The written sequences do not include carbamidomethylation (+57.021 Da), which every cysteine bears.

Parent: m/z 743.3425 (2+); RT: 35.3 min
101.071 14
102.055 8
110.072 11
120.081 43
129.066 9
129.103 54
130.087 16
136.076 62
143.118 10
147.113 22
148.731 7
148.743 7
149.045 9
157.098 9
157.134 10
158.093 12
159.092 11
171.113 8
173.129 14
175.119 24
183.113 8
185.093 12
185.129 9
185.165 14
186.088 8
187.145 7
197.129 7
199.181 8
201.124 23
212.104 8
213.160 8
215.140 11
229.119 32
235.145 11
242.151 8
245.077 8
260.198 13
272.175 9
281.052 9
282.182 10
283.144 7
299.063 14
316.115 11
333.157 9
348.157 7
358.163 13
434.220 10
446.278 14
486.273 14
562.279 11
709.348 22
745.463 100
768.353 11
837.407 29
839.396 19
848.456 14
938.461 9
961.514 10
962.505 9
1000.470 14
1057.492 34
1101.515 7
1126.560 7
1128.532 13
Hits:
  LDEAGYQFQQMR: 99%
Molecular formula: C64H96N18O21S; Mass error: -0.9 ppm; Backbone bonds with an ion: 9 of 11; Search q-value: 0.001; Precursor neutral mass: 1484.670 Da; Stretches of unproven order: L1-D2, Q10-M11
Peaks accounted for:
175.119 → y1
434.220 → y3
562.279 → y4
709.348 → y5
837.407 → y6
1000.470 → y7
1057.492 → y8
1128.532 → y9
229.119 → b2
358.163 → b3
158.093 → y1-NH3
201.124 → a2
316.115 → internal DEA
101.071 → imm. Q
102.055 → imm. E
120.081 → imm. F
136.076 → imm. Y

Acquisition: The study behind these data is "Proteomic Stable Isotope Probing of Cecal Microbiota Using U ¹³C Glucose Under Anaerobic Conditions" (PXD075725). Recorded for this sample: organism: mouse cecal microbiota; treatment: 100% U-13C glucose labelling; medium: deoxygenated M9 medium with 0.3 g/L sodium thioglycolate; setting: anaerobic incubation. Digestion was done with trypsin. These are HCD spectra acquired on Orbitrap Fusion Lumos.